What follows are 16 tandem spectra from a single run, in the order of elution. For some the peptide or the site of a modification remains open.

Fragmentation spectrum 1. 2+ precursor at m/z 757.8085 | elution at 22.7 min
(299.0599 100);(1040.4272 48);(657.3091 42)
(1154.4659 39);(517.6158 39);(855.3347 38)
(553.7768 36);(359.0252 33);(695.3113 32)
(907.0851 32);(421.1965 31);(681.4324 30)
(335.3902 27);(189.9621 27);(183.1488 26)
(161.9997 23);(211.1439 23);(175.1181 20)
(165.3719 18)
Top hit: LSC[Carbamidomethyl]NGQC[Carbamidomethyl]GGEYNR (confidence 90%)
Identified fragments: y1 +R (175.1181) | y6 (695.3113) | y7 +C[Carbamidomethyl] (855.3347) | y9 +GQ (1040.4272) | y10 +N (1154.4659)

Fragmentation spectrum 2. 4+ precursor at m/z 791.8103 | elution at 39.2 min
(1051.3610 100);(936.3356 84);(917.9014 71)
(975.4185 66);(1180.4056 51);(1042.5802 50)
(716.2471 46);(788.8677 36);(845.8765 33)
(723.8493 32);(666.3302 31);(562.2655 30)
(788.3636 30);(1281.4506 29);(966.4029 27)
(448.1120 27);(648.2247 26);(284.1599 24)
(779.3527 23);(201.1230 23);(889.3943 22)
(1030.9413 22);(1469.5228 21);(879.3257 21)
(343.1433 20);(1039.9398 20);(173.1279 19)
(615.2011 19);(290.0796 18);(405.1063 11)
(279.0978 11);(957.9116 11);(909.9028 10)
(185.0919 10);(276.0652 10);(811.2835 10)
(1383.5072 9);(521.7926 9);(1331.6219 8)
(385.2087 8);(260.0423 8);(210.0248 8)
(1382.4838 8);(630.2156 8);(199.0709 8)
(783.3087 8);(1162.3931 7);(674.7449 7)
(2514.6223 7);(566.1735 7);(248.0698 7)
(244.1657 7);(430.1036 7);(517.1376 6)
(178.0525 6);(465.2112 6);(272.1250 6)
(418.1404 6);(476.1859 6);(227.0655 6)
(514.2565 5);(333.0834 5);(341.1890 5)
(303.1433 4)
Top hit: LSC[Carbamidomethyl]N[Deamidated]GDYDC[Carbamidomethyl]EDGSDEDC[Carbamidomethyl]EPVRKPC[Carbamidomethyl]GTK (confidence 95%)
Identified fragments: y4 (465.2112) | y5 +P (562.2655) | y9 (1042.5802) | y9 2+ (521.7926) | y11 2+ +C[Carbamidomethyl]E (666.3302) | y12 2+ +D (723.8493) | y13 2+ +E (788.3636) | y14 2+ +D (845.8765) | y15 2+ +S (889.3943) | y16 2+ +G (917.9014) | y17 2+ +D (975.4185) | y18 2+ +E (1039.9398) | b2 +LS (201.1230) | b6 (648.2247) | b7 +Y (811.2835) | y13-H2O 2+ (779.3527) | y17-H2O 2+ (966.4029) | y18-H2O 2+ (1030.9413) | b3-H2O (343.1433) | b6-H2O (630.2156) | a2 (173.1279) | int. SC[Carbamidomethyl] (248.0698) | int. C[Carbamidomethyl]N[Deamidated] (276.0652) | int. DY (279.0978) | int. C[Carbamidomethyl]E (290.0796) | int. C[Carbamidomethyl]N[Deamidated]G (333.0834) | int. DC[Carbamidomethyl]E (405.1063) | int. C[Carbamidomethyl]N[Deamidated]GD (448.1120) | y13 2+ 13C (788.8677)

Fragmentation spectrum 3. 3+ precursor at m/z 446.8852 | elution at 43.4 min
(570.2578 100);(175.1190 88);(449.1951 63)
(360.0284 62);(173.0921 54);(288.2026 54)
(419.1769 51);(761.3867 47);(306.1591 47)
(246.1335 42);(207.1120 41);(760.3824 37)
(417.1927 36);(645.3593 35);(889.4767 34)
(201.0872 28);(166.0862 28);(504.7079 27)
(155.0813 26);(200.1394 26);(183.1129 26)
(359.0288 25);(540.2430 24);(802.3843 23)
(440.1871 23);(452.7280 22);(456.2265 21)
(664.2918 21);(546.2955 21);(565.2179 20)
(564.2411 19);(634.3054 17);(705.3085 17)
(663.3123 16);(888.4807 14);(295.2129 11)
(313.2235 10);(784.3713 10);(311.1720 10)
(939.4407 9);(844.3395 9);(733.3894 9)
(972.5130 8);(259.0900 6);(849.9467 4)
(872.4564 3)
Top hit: AKIEPVVEEMR and a calcium ion in place of two protons (+37.947 Da), position not fixed by the fragments (confidence 90%)
Identified fragments: y1 +R (175.1190) | y2 +M (306.1591) | y4 +EE (564.2411) | y5 +V (663.3123) | y9 2+ (570.2578) | y10 2+ +K (634.3054) | b2 +AK (200.1394) | b3 +I (313.2235) | b8 2+ (452.7280) | y3-H2O (417.1927) | y8-H2O 2+ (504.7079) | b2-NH3 (183.1129) | b3-H2O (295.2129)

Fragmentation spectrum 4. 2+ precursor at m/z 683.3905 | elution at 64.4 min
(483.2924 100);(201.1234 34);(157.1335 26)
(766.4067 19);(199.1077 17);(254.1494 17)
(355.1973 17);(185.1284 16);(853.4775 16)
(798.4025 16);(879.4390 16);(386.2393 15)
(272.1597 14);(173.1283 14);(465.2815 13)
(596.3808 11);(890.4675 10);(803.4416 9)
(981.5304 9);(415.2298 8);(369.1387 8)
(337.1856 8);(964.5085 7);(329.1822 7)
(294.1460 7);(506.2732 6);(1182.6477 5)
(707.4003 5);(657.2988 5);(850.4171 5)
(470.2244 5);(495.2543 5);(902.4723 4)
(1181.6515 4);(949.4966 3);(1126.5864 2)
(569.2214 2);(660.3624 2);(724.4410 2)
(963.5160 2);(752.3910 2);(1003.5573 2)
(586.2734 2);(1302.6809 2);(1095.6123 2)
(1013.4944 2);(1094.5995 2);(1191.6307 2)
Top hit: AISLQEQLPPAAK (confidence 50%); alternatively AISIQEQLPPAAK (confidence 50%)
The sequence fits with Ile and with Leu.
Identified fragments (best match): y4 (386.2393) | y5 +P (483.2924) | y6 +L (596.3808) | y7 +Q (724.4410) | y8 +E (853.4775) | y9 +Q (981.5304) | y11 +SL (1181.6515) | b2 +AI (185.1284) | b3 +S (272.1597) | y2-NH3 (201.1234) | y9-NH3 (964.5085) | b3-H2O (254.1494) | b7-H2O (752.3910) | b9-NH3 (963.5160) | a2 (157.1335) | int. SLQ (329.1822) | int. PPAA (337.1856) | y11 13C (1182.6477)

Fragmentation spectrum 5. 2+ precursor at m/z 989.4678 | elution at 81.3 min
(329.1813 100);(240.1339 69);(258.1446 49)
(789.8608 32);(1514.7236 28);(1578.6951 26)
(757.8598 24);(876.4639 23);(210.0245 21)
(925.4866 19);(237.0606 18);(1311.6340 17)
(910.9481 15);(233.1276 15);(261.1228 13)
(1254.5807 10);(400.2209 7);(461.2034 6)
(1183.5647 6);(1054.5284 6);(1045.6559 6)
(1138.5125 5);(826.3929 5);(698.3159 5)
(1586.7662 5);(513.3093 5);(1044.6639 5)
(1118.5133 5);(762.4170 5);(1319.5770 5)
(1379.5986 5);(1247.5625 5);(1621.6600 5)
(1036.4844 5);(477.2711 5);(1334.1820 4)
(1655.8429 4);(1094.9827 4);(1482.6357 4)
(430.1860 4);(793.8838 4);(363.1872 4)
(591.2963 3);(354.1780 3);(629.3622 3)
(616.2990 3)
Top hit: [Carbamyl]-TLAAPYAEEYKEQM[Oxidation]FK (confidence 40%)
Identified fragments: y5 (698.3159) | y8 +EYK (1118.5133) | y9 +E (1247.5625) | y12 +PYA (1578.6951) | y12 2+ (789.8608) | b2 +[Carbamyl]-TL (258.1446) | b3 +A (329.1813) | b4 +A (400.2209) | y6-CH4SO (762.4170) | y9-CH4SO (1183.5647) | y12-CH4SO (1514.7236) | y12-CH4SO 2+ (757.8598) | b2-H2O (240.1339) | int. PY-CO (233.1276) | int. PY (261.1228) | int. PYAE (461.2034)

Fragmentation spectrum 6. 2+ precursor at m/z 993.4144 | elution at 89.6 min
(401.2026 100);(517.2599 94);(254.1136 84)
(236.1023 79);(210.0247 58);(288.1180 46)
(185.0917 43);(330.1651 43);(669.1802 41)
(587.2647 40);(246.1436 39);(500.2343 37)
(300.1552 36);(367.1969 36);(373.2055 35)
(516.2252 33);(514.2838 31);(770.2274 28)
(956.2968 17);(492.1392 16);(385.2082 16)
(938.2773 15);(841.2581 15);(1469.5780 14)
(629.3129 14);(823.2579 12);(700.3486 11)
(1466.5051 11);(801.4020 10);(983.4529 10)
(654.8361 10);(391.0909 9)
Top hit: LTDAIDATC[Carbamidomethyl]DDYDPSSIN (confidence 90%)
Identified fragments: y2 +IN (246.1436) | y5 +PSS (517.2599) | b3 +LTD (330.1651) | b4 +A (401.2026) | b5 +I (514.2838) | b6 +D (629.3129) | b7 +A (700.3486) | b8 +T (801.4020) | b13 (1469.5780) | y5-NH3 (500.2343) | a4 (373.2055) | int. TDA (288.1180) | int. DAI (300.1552) | int. PSSI (385.2082) | int. C[Carbamidomethyl]DD (391.0909) | int. TC[Carbamidomethyl]DD (492.1392)

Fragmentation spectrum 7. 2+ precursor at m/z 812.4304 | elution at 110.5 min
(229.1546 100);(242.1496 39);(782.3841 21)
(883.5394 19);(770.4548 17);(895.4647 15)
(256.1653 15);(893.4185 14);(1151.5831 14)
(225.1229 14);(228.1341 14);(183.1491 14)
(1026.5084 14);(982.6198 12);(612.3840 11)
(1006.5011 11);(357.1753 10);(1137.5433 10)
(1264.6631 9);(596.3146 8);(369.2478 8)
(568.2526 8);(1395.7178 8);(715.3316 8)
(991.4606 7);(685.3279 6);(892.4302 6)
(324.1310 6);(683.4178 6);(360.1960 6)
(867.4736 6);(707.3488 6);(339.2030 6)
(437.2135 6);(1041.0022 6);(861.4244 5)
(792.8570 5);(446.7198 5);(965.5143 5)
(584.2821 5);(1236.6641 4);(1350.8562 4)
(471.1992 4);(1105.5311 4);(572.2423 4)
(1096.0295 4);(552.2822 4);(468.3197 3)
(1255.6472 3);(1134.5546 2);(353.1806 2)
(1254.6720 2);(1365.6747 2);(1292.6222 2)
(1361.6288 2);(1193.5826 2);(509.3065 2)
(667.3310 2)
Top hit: LQQPLTFHADIMPL (confidence 85%)
Identified fragments: y2 +PL (229.1546) | y3 +M (360.1960) | y11 (1254.6720) | b2 +LQ (242.1496) | b8 (965.5143) | b10 +AD (1151.5831) | b11 +I (1264.6631) | b12 +M (1395.7178) | y9-H2O (1026.5084) | y11-H2O (1236.6641) | y12-NH3 (1365.6747) | b2-NH3 (225.1229) | b3-NH3 (353.1806) | b10-NH3 (1134.5546) | int. HAD (324.1310) | int. QPL (339.2030) | int. HADI (437.2135) | int. FHAD (471.1992) | int. PLTFH (596.3146)

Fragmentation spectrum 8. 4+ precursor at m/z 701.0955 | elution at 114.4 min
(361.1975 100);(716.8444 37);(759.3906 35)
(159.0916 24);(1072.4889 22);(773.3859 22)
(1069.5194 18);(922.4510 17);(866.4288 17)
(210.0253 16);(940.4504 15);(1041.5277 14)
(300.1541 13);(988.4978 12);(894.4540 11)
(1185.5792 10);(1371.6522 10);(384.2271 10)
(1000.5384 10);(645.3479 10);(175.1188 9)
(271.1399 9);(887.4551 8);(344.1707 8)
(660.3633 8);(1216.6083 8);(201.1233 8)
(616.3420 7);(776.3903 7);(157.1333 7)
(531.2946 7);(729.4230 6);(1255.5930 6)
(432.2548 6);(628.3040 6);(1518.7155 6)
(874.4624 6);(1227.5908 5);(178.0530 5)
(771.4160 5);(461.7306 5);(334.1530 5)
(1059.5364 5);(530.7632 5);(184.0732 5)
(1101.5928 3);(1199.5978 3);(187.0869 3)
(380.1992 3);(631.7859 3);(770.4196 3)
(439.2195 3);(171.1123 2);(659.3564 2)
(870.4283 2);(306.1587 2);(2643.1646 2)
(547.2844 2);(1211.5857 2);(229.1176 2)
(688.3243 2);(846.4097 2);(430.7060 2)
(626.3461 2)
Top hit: ERAGIMIKTSEWDTLM[Oxidation]YIEDINR picked at isotope +1 (confidence 60%)
Identified fragments: y1 +R (175.1188) | y6 (759.3906) | y6 2+ (380.1992) | y7 +Y (922.4510) | y7 2+ (461.7306) | b7 (771.4160) | b9 +KT (1000.5384) | b11 +SE (1216.6083) | b15 2+ (866.4288) | y5-H2O (628.3040) | y19-NH3 2+ (1185.5792) | b11-NH3 (1199.5978) | b18-NH3 2+ (1069.5194) | imm W (159.0916)

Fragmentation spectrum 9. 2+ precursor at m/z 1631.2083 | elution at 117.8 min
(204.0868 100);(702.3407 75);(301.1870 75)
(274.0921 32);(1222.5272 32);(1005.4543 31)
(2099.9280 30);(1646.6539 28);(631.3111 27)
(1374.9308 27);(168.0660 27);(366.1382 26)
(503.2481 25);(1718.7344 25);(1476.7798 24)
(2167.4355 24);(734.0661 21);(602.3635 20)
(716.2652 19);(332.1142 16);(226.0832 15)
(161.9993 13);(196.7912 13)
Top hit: GSMVQDDEIDAPVSVAYMMSETSDAGASDGPK picked at isotope +1 (confidence 60%)
Identified fragments: y3 +GPK (301.1870) | y5 +SD (503.2481) | y7 +GA (631.3111) | y8 +A (702.3407) | y11 +TSD (1005.4543) | y16 (1646.6539) | y21 (2099.9280) | b7-NH3 (716.2652)

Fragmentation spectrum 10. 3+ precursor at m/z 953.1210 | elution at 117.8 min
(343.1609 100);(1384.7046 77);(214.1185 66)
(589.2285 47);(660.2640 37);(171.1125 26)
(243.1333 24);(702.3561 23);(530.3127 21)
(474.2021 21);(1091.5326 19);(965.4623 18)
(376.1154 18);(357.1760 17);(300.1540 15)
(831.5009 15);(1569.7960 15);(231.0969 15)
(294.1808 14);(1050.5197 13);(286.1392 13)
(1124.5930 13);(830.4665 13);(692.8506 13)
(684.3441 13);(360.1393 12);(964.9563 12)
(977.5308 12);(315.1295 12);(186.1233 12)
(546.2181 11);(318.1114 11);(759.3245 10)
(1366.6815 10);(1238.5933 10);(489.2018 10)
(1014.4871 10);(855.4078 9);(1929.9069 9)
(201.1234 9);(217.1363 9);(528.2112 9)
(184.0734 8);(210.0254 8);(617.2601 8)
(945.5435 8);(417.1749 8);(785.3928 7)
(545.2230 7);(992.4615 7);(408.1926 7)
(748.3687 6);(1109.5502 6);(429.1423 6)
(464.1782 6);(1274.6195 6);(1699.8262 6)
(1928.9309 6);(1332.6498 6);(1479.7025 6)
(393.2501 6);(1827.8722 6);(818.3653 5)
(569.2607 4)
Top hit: [Carbamyl]-GLEMDAVAVTEEGQPYFFKGDHVFK (confidence 90%)
Identified fragments: y2 +FK (294.1808) | y3 +V (393.2501) | y4 +H (530.3127) | y6 +GD (702.3561) | y7 +K (830.4665) | y8 +F (977.5308) | y9 +F (1124.5930) | y11 +PY (1384.7046) | y11 2+ (692.8506) | y13 +GQ (1569.7960) | y13 2+ (785.3928) | y15 +EE (1827.8722) | y16 +T (1928.9309) | y16 2+ (964.9563) | y17 2+ +V (1014.4871) | b2 +[Carbamyl]-GL (214.1185) | b3 +E (343.1609) | b4 +M (474.2021) | b5 +D (589.2285) | b6 +A (660.2640) | b7 +V (759.3245) | y6-H2O (684.3441) | y11-H2O (1366.6815) | y12-NH3 2+ (748.3687) | a2 (186.1233) | int. AV (171.1125) | int. VT (201.1234) | int. TE (231.0969) | int. LE (243.1333) | int. DAV (286.1392) | int. EGQ (315.1295) | int. MDA (318.1114) | int. DAVA (357.1760) | int. TEE (360.1393) | int. EMD (376.1154) | int. PYF (408.1926) | int. LEMD (489.2018) | y16 2+ 13C (965.4623)

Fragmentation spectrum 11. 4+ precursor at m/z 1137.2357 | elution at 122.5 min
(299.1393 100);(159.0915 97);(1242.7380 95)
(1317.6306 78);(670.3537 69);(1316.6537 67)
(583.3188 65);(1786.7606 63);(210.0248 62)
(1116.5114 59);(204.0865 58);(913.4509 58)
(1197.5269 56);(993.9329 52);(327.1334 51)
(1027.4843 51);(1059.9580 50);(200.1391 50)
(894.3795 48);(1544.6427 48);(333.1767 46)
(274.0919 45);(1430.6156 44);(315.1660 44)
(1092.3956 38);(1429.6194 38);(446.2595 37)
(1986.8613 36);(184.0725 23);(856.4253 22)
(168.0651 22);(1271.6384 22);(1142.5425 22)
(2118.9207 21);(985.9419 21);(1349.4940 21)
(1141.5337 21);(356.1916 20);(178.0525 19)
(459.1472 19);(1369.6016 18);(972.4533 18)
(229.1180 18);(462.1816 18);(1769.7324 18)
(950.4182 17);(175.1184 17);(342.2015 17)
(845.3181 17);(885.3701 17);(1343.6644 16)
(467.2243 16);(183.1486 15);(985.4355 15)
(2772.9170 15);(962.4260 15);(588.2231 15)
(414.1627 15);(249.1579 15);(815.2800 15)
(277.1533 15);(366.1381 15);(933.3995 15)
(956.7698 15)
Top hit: YYSC[Carbamidomethyl]GPFGC[Carbamidomethyl]WAVNNNDDIYLM[Oxidation]SLNQDC[Carbamidomethyl]QNNGWSHIEGK picked at isotope +3 (confidence 45%); alternatively YYSC[Carbamidomethyl]GPFGC[Carbamidomethyl]W[Oxidation]AVNNNDDIYLMSLNQDC[Carbamidomethyl]QNNGWSHIEGK picked at isotope +3 (confidence 35%)
Same sequence; the site is what is uncertain.
Identified fragments (best match): y3 +EGK (333.1767) | y4 +I (446.2595) | y5 +H (583.3188) | y6 +S (670.3537) | y7 +W (856.4253) | y8 +G (913.4509) | y9 +N (1027.4843) | y10 +N (1141.5337) | y12 +C[Carbamidomethyl]Q (1429.6194) | y13 +D (1544.6427) | y15 +NQ (1786.7606) | y16 2+ +L (950.4182) | y17 +S (1986.8613) | y17 2+ (993.9329) | b2 +YY (327.1334) | b3 +S (414.1627) | b9 (1092.3956) | b11 +WA (1349.4940) | y3-H2O (315.1660) | y15-NH3 (1769.7324) | y15-NH3 2+ (885.3701) | y17-NH3 2+ (985.4355) | a2 (299.1393) | int. DI (229.1180) | int. IY-CO (249.1579) | int. IY (277.1533) | int. LNQ (356.1916) | int. NNDD (459.1472) | int. C[Carbamidomethyl]GPF (462.1816) | int. SHIE (467.2243) | imm W (159.0915) | y17-NH3 2+ 13C (985.9419) | y10 13C (1142.5425) | y12 13C (1430.6156)

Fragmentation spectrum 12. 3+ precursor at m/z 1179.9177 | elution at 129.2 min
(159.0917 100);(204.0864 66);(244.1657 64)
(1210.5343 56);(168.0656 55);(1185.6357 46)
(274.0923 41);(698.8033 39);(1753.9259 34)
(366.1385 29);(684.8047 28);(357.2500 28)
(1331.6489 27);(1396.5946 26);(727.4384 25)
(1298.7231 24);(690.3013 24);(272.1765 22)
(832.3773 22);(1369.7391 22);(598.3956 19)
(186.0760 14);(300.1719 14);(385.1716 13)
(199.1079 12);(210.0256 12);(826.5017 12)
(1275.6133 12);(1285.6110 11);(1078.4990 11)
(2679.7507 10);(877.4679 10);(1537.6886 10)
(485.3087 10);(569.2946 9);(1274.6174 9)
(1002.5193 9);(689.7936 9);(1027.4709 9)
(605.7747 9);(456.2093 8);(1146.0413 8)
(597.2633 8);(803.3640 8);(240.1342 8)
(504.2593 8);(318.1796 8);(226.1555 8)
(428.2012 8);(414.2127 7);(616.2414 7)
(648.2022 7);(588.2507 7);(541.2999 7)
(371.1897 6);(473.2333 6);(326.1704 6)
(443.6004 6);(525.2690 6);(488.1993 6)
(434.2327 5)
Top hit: AEGTEKTDTYNWLLC[Carbamidomethyl]PTGEALTEEVELQLPK picked at isotope +2 (confidence 90%)
Identified fragments: y2 +PK (244.1657) | y3 +L (357.2500) | y4 +Q (485.3087) | y5 +L (598.3956) | y6 +E (727.4384) | y7 +V (826.5017) | y10 +TEE (1185.6357) | y11 +L (1298.7231) | y12 +A (1369.7391) | y16 (1753.9259) | y16 2+ (877.4679) | b5 (488.1993) | b8 +KTD (832.3773) | b11 +TYN (1210.5343) | b11 2+ (605.7747) | b12 +W (1396.5946) | b12 2+ (698.8033) | y2-H2O (226.1555) | b11-NH3 2+ (597.2633) | b12-H2O 2+ (689.7936) | b12-NH3 2+ (690.3013) | b14-NH3 2+ (803.3640) | int. PT (199.1079) | int. WL-CO (272.1765) | int. WL (300.1719) | int. ELQ (371.1897) | int. PTGE (385.1716) | int. NWL (414.2127) | int. PTGEA (456.2093) | int. PTGEAL (569.2946) | imm W (159.0917)

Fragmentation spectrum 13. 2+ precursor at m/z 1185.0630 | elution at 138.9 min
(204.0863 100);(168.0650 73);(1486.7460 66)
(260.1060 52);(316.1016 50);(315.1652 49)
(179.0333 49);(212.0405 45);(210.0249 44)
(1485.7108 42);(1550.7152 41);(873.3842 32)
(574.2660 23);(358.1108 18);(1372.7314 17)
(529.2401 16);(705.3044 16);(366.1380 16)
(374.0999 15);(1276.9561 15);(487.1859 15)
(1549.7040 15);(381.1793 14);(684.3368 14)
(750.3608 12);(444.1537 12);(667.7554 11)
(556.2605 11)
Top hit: MQSNIMIPVFGDLTYEFSM[Oxidation]K picked at isotope +2 (confidence 90%)
Identified fragments: y3 +SM[Oxidation]K (381.1793) | b2 +MQ (260.1060) | b5 +SNI (574.2660) | b6 +M (705.3044) | b4-NH3 (444.1537)

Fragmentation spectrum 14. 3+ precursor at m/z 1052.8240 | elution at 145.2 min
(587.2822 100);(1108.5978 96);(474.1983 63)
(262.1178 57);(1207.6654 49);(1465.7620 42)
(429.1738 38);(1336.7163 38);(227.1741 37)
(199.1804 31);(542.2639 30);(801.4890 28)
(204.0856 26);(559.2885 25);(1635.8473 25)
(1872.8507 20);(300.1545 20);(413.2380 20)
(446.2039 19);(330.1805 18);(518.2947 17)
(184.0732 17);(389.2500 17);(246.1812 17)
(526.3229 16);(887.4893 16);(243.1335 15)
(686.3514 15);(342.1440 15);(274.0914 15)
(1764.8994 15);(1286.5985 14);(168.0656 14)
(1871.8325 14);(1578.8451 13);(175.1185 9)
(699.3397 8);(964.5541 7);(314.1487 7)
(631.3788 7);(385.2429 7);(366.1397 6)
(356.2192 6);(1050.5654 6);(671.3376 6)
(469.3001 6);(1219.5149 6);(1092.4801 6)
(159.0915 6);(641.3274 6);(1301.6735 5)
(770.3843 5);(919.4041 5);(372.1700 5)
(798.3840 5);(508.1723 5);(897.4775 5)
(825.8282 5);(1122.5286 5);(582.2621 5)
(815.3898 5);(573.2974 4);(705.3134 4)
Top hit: Q[Ammonia-loss]TFNIVEVFSHPDFC[Carbamidomethyl]TSNYDNDIALVK (confidence 35%)
Identified fragments: y2 +VK (246.1812) | y8 (887.4893) | y16 (1871.8325) | b4 (474.1983) | b5 +I (587.2822) | b6 +V (686.3514) | b7 +E (815.3898) | b3-H2O (342.1440) | a4 (446.2039) | a5 (559.2885) | int. DIA (300.1545) | int. DIAL (413.2380) | y16 13C (1872.8507)

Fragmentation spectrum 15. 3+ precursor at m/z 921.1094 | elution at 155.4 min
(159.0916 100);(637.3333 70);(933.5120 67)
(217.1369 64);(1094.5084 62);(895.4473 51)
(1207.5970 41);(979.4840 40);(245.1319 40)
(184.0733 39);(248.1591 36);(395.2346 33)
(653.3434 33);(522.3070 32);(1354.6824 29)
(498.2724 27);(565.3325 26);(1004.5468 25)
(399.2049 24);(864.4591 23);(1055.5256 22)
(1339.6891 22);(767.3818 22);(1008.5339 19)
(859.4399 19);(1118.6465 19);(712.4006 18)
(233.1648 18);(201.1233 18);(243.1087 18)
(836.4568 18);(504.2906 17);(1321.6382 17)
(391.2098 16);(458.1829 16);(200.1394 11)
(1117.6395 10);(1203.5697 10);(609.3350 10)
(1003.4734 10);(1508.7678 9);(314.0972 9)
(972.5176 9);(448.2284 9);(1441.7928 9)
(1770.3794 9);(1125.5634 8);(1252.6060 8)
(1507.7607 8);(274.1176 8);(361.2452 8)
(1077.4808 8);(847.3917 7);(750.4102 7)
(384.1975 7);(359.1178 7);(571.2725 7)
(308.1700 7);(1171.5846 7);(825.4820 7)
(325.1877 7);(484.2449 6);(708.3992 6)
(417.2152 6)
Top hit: MLATVFDENLSWFLDDNINQFTK (confidence 99%)
Identified fragments: y2 +TK (248.1591) | y3 +F (395.2346) | y5 +NQ (637.3333) | y6 +I (750.4102) | y7 +N (864.4591) | y8 +D (979.4840) | y9 +D (1094.5084) | y10 +L (1207.5970) | y11 +F (1354.6824) | b2 +ML (245.1319) | b4 +AT (417.2152) | y9-NH3 (1077.4808) | b4-H2O (399.2049) | b5-H2O (498.2724) | b9-H2O (1003.4734) | b11-H2O (1203.5697) | a2 (217.1369) | int. TV (201.1233) | int. NQ (243.1087) | int. SW (274.1176) | int. DEN (359.1178) | imm W (159.0916)

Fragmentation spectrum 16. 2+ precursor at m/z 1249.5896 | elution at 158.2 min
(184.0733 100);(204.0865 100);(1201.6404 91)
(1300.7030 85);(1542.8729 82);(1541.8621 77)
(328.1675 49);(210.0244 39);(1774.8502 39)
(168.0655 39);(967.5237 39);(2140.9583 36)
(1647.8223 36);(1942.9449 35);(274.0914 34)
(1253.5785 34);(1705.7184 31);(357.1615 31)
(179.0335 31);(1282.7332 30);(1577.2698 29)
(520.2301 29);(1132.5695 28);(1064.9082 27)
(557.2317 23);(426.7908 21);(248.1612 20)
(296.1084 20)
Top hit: MPVC[Carbamidomethyl]YAQC[Carbamidomethyl]WVYAAVFNTFLR picked at isotope +2 (confidence 85%)
Identified fragments: y8 (967.5237) | y10 +YA (1201.6404) | y11 +V (1300.7030) | y14 +QC[Carbamidomethyl]W (1774.8502) | b3 +MPV (328.1675)

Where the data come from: Sample organism: Salmo salar. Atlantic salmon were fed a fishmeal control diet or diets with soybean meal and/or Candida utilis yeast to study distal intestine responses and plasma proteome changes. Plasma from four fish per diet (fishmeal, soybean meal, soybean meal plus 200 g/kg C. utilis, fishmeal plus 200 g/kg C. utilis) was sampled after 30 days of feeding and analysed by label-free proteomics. Sample conditions: material: blood plasma. Protease used: trypsin. Instrument of acquisition: Q Exactive.